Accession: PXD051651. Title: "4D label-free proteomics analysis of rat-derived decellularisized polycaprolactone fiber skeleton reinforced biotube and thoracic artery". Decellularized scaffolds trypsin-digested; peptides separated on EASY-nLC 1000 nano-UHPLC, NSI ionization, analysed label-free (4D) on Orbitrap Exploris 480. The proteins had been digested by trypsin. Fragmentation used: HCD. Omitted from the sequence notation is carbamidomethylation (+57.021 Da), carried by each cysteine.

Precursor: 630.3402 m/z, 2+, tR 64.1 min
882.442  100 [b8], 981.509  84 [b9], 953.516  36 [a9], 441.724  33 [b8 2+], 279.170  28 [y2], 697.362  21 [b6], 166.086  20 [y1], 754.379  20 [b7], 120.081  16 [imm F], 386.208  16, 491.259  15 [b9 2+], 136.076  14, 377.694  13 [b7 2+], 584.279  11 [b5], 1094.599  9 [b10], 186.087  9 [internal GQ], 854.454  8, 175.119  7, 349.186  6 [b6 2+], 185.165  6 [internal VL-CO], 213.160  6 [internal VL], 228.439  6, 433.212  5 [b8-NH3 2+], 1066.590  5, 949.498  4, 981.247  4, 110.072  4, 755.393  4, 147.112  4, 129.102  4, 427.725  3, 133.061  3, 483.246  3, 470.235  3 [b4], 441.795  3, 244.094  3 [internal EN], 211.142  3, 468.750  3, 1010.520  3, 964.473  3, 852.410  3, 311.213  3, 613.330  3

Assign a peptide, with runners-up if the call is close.
#1 RPSENLGQVLF (high, 99%)

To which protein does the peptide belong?
Transmembrane 9 superfamily member 2 (Tm9sf2, Q66HG5), residues 91 to 101.